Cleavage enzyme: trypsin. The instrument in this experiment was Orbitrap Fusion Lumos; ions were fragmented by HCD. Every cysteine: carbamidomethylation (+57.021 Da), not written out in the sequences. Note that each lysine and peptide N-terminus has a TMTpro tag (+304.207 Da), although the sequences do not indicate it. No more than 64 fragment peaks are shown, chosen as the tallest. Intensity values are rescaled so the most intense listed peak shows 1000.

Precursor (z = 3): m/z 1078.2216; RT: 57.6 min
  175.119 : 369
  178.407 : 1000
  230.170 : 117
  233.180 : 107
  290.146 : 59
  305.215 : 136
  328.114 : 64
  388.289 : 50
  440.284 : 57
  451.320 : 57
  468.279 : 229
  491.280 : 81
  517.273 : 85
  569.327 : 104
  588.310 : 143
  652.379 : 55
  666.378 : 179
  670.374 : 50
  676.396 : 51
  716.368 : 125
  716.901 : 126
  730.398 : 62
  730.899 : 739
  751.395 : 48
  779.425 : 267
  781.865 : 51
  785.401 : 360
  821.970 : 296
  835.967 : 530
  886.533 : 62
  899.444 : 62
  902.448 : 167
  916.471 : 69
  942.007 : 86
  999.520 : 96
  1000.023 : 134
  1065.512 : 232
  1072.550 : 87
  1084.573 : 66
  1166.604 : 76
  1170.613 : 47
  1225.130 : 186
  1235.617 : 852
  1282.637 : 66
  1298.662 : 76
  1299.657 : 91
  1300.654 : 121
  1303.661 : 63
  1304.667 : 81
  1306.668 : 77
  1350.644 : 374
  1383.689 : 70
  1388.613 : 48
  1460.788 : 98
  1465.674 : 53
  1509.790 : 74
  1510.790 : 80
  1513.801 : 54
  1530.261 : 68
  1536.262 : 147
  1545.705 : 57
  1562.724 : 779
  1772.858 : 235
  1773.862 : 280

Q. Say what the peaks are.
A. 175.119 = y1; 290.146 = y2; 517.273 = y4; 588.310 = y5; 716.368 = y6; 902.448 = y7; 1065.512 = y8; 1235.617 = y10; 1350.644 = y11; 1465.674 = y12; 1562.724 = y13; 781.865 = y13 2+; 1772.858 = y15; 468.279 = b1; 569.327 = b2; 670.374 = b3; 785.401 = b4; 899.444 = b5; 666.378 = b6 2+; 1460.788 = b7; 730.899 = b7 2+; 779.425 = b8 2+; 835.967 = b9 2+; 942.007 = b11 2+; 999.520 = b12 2+; 1084.573 = b14 2+; 1545.705 = y13-NH3; 440.284 = a1; 1072.550 = p-NH3 3+; 328.114 = int PDD; 676.396 = int NKE; 305.215 = whole tag; 1000.023 = b12 2+ isotope; 1773.862 = y15 isotope

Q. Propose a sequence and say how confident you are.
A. YTTDNKEPIPDDGIYWQANLDR
Estimated confidence: firm
Not ruled out: none in contention

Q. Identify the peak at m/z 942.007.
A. The signal at m/z 942.007 corresponds to b11 2+, namely the first 11 residues (YTTDNKEPIPD), charge 2+.